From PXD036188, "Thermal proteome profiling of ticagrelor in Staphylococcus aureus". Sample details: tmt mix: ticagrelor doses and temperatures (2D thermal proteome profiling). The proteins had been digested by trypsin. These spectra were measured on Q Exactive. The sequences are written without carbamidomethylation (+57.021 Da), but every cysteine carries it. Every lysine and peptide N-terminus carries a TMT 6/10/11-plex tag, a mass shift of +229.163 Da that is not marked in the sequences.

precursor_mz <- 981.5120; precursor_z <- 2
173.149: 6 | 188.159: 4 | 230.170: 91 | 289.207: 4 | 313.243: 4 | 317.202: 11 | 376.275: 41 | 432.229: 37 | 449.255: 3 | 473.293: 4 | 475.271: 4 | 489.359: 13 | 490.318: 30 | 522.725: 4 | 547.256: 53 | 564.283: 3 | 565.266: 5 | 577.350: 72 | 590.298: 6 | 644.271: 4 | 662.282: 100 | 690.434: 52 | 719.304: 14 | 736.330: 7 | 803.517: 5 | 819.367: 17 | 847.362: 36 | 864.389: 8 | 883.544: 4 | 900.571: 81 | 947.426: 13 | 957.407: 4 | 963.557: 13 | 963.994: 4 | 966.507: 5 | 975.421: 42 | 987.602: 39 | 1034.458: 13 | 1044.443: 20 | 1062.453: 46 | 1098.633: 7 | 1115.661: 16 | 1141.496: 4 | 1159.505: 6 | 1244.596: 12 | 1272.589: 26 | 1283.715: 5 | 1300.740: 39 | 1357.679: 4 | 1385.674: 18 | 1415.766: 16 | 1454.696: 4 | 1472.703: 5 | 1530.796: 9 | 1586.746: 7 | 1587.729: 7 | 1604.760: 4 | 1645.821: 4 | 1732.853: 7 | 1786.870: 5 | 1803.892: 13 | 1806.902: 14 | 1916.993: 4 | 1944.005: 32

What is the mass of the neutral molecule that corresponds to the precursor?
1961.009 Da, obtained as 2 × (m/z − 1.00728).

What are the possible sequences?
1) SDDDGQQSPILSNK - firm, 99%

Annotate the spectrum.
376.275 [y1]; 490.318 [y2]; 577.350 [y3]; 690.434 [y4]; 803.517 [y5]; 900.571 [y6]; 987.602 [y7]; 1115.661 [y8]; 1300.740 [y10]; 1415.766 [y11]; 1530.796 [y12]; 1645.821 [y13]; 317.202 [b1]; 432.229 [b2]; 547.256 [b3]; 662.282 [b4]; 719.304 [b5]; 847.362 [b6]; 975.421 [b7]; 1062.453 [b8]; 1159.505 [b9]; 1272.589 [b10]; 1385.674 [b11]; 1472.703 [b12]; 1586.746 [b13]; 473.293 [y2-NH3]; 883.544 [y6-NH3]; 1098.633 [y8-NH3]; 1283.715 [y10-NH3]; 644.271 [b4-H2O]; 957.407 [b7-H2O]; 1044.443 [b8-H2O]; 1141.496 [b9-H2O]; 1454.696 [b12-H2O]; 289.207 [a1]; 819.367 [a6]; 947.426 [a7]; 1034.458 [a8]; 1244.596 [a10]; 1357.679 [a11]; 230.170 [tag ion]

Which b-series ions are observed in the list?
b1, b2, b3, b4, b5, b6, b7, b8, b9, b10, b11, b12 and b13.